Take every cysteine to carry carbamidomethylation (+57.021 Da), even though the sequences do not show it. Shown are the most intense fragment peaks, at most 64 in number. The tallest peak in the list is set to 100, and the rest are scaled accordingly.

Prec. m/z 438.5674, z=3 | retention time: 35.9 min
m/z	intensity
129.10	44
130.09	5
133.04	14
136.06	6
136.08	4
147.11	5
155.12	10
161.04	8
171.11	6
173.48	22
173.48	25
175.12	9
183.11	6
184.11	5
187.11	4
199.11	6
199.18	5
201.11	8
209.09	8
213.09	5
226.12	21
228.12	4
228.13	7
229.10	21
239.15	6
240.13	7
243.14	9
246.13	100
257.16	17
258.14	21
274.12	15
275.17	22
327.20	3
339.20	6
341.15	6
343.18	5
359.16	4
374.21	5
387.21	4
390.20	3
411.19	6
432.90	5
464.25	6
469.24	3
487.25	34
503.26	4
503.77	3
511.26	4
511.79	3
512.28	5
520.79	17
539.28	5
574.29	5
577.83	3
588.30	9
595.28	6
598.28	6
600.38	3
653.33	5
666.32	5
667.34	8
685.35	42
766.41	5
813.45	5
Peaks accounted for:
y(1) +K	147.11
y(2) +Q	275.17
y(3) +D	390.20
y(4) +P	487.25
y(5) +T	588.30
y(6) +P	685.35
y(6)(2+)	343.18
y(7) +K	813.45
y(8)(2+) +N	464.25
y(9)(2+) +L	520.79
b(2) +CI	274.12
b(3) +L	387.21
y(1)-H2O	129.10
y(1)-NH3	130.09
y(2)-H2O	257.16
y(2)-NH3	258.14
y(4)-H2O	469.24
y(6)-H2O	667.34
y(9)-H2O(2+)	511.79
y(9)-NH3(2+)	512.28
b(9)-H2O(2+)	511.26
a(1)	133.04
a(2)	246.13
internal-PT-CO	171.11
internal-PT	199.11
internal-PD	213.09
internal-LN	228.13
internal-NK	243.14
internal-KPT	327.20
internal-PDQ	341.15
internal-PTPD	411.19
Shortlist: {"CILNKPTPDQK": "99%"}
Molecular formula: C56H96N16O18S
Theoretical neutral mass: 1312.6809 Da
Explained intensity: 64%
Cleavages seen: 9 of 10
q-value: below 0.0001
Measured neutral mass: 1312.680 Da

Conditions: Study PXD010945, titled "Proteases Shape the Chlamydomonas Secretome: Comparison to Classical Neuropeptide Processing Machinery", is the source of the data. Derived from Chlamydomonas reinhardtii. The digest was prepared with trypsin. Spectra were acquired by HCD fragmentation; the instrument was Orbitrap Fusion.